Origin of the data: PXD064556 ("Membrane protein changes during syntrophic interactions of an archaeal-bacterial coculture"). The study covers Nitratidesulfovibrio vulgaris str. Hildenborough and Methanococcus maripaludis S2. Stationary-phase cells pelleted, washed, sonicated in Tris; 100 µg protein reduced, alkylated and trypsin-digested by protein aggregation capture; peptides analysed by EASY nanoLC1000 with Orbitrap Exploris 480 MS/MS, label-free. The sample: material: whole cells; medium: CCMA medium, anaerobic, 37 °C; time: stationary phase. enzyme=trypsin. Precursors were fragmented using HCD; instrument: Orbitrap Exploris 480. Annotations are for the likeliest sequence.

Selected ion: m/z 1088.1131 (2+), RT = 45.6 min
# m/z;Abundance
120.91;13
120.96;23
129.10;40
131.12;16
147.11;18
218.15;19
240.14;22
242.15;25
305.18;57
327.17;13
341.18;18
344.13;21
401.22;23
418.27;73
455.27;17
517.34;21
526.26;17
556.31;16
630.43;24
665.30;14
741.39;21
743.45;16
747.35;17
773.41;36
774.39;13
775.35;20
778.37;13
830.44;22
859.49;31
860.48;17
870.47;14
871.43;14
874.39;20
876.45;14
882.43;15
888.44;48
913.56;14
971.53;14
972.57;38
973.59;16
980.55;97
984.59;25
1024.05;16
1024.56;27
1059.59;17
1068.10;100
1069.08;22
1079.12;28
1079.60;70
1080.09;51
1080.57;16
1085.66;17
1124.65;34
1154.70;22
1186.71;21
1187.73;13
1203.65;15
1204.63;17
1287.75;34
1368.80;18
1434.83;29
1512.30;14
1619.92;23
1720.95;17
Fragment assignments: y1 147.11 | y2 218.15 | y3 305.18 | y4 418.27 | y5 517.34 | y6 630.43 | y8 859.49 | y9 972.57 | y10 1085.66 | y11 1186.71 | y12 1287.75 | y13 1434.83 | y15 1619.92 | y16 1720.95 | y19^2 980.55 | y20^2 1024.05 | b5 455.27 | b6 556.31 | b8 741.39 | b9 888.44 | b12 1203.65 | b15^2 773.41 | y1-H2O 129.10 | y19-H2O^2 971.53 | b9-NH3 871.43 | b17-H2O^2 870.47 | precursor-NH3^2 1079.60 | int. PAA 240.14 | int. SPAA 327.17 | int. PAAT 341.18 | int. PAATGQ 526.26 | y20^2 M+1 1024.56
Proposed peptide: KSPAATGQFTTLLNDLVLSAK
Est. probability: 99%
Mods: none
Share of listed intensity explained: 57%
Backbone bonds with an ion: 16 of 20
Protein: Fructose-1,6-bisphosphatase class 1 (fbp, Q72AZ9)
Location: 16-36
Protein's organism: Nitratidesulfovibrio vulgaris
Precursor neutral mass: 2174.212 Da
Order not fixed by the main ion series: P3-A5, G7-Q8, N14-D15
Likely co-fragmented peptide: LQPMDFNGIIPGLQTGNVDVGIAGITIKPER, charge 3, m/z 1088.60; its peaks: b2 242.15 | y3 401.22 | y6 743.45 | y9 984.59 | y11 1154.70